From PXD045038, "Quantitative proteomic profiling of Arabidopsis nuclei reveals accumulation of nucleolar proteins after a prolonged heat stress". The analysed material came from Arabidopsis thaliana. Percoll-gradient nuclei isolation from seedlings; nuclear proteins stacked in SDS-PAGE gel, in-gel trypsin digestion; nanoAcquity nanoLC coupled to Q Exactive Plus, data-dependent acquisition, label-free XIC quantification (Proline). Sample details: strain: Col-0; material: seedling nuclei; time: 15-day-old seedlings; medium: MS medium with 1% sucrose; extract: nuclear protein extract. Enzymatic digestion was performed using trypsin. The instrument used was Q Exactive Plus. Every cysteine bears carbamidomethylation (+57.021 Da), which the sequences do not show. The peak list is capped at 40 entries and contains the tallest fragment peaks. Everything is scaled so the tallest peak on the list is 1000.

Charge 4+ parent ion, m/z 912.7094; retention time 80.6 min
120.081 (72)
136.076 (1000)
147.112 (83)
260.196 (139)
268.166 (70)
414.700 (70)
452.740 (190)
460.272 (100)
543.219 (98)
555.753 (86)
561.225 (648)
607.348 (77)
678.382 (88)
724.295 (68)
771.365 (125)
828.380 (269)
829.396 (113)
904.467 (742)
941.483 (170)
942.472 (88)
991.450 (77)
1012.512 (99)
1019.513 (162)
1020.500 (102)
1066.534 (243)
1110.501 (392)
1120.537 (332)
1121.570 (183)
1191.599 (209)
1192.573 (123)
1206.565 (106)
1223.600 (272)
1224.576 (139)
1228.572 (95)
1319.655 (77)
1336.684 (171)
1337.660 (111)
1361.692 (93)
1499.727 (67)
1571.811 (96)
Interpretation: VAGDGPLGESEDLLYPGGSFDPLGLATDPEAFAELK
Confidence: 90%
Next best: none close
Chemical formula: C164H247N37O57 | Calculated mass: 3646.7567 Da | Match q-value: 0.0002 | Source protein: Chlorophyll a-b binding protein, chloroplastic (AXX17_At2g30970, A0A178VW93) | Residues: 176-211 | Species: Arabidopsis thaliana | Precursor neutral mass: 3646.808 Da
Fragment ions:
147.112 y1
260.196 y2
460.272 y4
607.348 y5
678.382 y6
904.467 y8
452.740 y8++
1019.513 y9
1120.537 y10
1191.599 y11
1361.692 y13
1571.811 y15
1066.534 y21++
268.166 internal GPL
561.225 internal PGGSFD
120.081 imm. F
136.076 imm. Y